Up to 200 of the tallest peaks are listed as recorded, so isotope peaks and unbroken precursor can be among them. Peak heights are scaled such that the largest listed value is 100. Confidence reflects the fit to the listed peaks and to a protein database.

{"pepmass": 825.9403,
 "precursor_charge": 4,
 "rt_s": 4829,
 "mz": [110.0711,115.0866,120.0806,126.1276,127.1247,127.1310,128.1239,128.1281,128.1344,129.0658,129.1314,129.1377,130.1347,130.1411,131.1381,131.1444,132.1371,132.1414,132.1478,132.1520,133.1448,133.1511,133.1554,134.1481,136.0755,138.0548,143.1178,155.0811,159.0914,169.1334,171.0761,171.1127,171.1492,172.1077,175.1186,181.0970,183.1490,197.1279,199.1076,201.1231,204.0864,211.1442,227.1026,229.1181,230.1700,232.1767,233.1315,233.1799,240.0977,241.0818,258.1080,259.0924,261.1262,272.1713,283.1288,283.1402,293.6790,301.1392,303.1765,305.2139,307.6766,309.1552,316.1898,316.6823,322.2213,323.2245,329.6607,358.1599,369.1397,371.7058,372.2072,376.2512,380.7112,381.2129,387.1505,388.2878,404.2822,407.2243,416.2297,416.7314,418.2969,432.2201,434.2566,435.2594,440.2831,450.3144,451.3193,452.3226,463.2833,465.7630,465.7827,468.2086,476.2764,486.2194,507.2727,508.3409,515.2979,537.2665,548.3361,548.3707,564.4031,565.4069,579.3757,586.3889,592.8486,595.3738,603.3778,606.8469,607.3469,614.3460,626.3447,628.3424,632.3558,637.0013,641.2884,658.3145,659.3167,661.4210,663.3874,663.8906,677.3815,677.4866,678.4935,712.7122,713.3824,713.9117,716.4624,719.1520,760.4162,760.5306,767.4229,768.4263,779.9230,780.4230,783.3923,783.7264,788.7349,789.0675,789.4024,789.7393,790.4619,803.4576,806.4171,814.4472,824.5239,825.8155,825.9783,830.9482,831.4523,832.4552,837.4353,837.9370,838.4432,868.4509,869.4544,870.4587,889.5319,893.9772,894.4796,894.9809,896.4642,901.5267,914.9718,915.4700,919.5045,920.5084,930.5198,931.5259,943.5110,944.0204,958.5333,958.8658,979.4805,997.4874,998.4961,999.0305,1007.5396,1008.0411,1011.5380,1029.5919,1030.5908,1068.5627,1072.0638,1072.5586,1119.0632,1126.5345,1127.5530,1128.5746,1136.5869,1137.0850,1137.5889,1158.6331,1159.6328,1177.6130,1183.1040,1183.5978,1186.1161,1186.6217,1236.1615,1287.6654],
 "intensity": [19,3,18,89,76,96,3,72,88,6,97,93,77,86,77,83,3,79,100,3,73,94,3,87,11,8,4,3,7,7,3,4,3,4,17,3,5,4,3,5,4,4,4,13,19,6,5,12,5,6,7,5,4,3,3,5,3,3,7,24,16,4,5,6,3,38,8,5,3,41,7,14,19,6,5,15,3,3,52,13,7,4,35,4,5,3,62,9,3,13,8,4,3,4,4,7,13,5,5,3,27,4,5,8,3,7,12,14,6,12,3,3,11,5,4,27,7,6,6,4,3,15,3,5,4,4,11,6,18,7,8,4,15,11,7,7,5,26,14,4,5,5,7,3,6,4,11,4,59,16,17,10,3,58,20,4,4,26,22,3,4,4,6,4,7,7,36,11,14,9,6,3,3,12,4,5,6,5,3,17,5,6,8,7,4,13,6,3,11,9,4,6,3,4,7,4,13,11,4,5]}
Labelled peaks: 132.1478 -> reporter; 129.1314 -> reporter; 127.1310 -> reporter; 133.1511 -> reporter; 129.1377 -> reporter; 126.1276 -> reporter; 128.1344 -> reporter; 134.1481 -> reporter; 130.1411 -> reporter; 131.1444 -> reporter; 132.1414 -> reporter; 131.1381 -> reporter; 130.1347 -> reporter; 127.1247 -> reporter; 133.1448 -> reporter; 128.1281 -> reporter; 831.4523 -> b(5); 868.4509 -> y(7); 930.5198 -> b(6); 434.2566 -> b(1); 658.3145 -> y(5); 893.9772 -> y(12)^2; 305.2139 -> cleaved tag; 894.4796 -> y(12)^2 13C; 869.4544 -> y(7) 13C; 760.4162 -> b(4); 175.1186 -> y(1); 1029.5919 -> b(7); 837.4353 -> y(11)^2; 832.4552 -> b(5) 13C; 779.9230 -> y(10)^2; 943.5110 -> y(13)^2; 1126.5345 -> y(9); 1186.1161 -> y(17)^2; 614.3460 -> b(3)-H2O; 997.4874 -> y(8); 1186.6217 -> y(17)^2 13C; 780.4230 -> y(10)^2 13C; 931.5259 -> b(6) 13C; 632.3558 -> b(3); 1136.5869 -> y(16)^2; 837.9370 -> y(11)^2 13C; 1137.0850 -> y(16)^2 13C; 944.0204 -> y(13)^2 13C; 1072.0638 -> y(15)^2; 329.6607 -> y(5)^2; 303.1765 -> y(2); 806.4171 -> int(DK(tmtpro)EE); 659.3167 -> y(5) 13C; 1072.5586 -> y(15)^2 13C; 1158.6331 -> b(8); 1007.5396 -> y(14)^2; 661.4210 -> int(LDK(tmtpro)); 803.4576 -> a(5); 790.4619 -> int(LDK(tmtpro)E); 1030.5908 -> b(7) 13C; 999.0305 -> y(14)-NH3^2; 1287.6654 -> b(9); 358.1599 -> int(VEE); 387.1505 -> int(EEQ); 1008.0411 -> y(14)^2 13C; 486.2194 -> int(VEEQ); 435.2594 -> b(1) 13C; 1137.5889 -> y(16)^2 13C2; 641.2884 -> y(5)-NH3; 1177.6130 -> y(17)-NH3^2; 432.2201 -> y(3); 998.4961 -> y(8) 13C; 870.4587 -> y(7) 13C2; 369.1397 -> int(EEQ-H2O); 838.4432 -> y(11)^2 13C2; 1159.6328 -> b(8) 13C; 128.1239 -> reporter; 894.9809 -> y(12)^2 13C2; 133.1554 -> reporter; 132.1371 -> reporter; 677.3815 -> int(DK(tmtpro)E); 132.1520 -> reporter; 979.4805 -> y(8)-H2O
First choice: (tmtpro)-EPTQAVVEEQVLDK(tmtpro)EEPLPEEQR
Probability: 99%
Molecular formula: C131[13C]14H236N32[15N]4O50
Theoretical neutral mass: 3299.7382 Da
Error: -1.9 ppm
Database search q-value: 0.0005
Protein: Band 4.1-like protein 2 (EPB41L2, O43491)
Position in protein: 101-123

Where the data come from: Sample species: Homo sapiens. Enzyme: trypsin. The peptide ions were fragmented by HCD; the mass spectrometer was Orbitrap Exploris 480.